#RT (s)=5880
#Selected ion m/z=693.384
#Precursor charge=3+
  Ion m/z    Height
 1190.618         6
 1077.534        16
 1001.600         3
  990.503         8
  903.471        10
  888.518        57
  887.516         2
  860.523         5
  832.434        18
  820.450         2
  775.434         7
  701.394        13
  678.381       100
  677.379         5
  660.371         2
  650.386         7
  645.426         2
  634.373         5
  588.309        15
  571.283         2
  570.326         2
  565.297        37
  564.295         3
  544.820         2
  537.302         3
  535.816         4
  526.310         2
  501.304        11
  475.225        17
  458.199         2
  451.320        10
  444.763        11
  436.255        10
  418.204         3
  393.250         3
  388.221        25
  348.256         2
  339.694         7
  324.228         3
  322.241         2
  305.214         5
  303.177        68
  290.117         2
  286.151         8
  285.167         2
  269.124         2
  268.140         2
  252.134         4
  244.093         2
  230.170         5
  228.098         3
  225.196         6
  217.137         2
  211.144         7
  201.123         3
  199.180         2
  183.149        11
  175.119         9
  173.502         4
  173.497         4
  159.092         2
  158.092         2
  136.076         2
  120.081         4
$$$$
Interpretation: (tmtpro)-MELPIISSAMLIGDQR
Certainty: confident, 99%
Alternative assignments: none close
Mods: a TMTpro tag on the N-terminus | Theoretical neutral mass: 2077.1236 Da | Intensity explained: 76% | Bonds covered: 15 of 15 | From protein: Long-chain-fatty-acid--CoA ligase ACSBG1 (Acsbg1, Q924N5)
Ion assignments: {"y1+": 175.12, "y2+": 303.18, "y3+": 418.20, "y4+": 475.23, "y5+": 588.31, "y6+": 701.39, "y7+": 832.43, "y8+": 903.47, "y9+": 990.50, "y10+": 1077.53, "y11+": 1190.62, "b1+": 436.26, "b2+": 565.30, "b3+": 678.38, "b4+": 775.43, "b5+": 888.52, "b6+": 1001.60, "y1-NH3+": 158.09, "y2-H2O+": 285.17, "y2-NH3+": 286.15, "y4-NH3+": 458.20, "y5-NH3+": 571.28, "b3-H2O+": 660.37, "a2+": 537.30, "a3+": 650.39, "a5+": 860.52, "LP-CO internal": 183.15, "IS internal": 201.12, "LP internal": 211.14, "DQ internal": 244.09, "SAM internal": 290.12, "LPI internal": 324.23, "tag ion": 305.21}

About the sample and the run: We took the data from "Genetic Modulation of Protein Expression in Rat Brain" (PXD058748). Sample: Rattus norvegicus. Sample details: material: whole brain. Proteolysis was carried out with trypsin. The mass spectrometer used was Orbitrap Fusion, with HCD as the fragmentation method.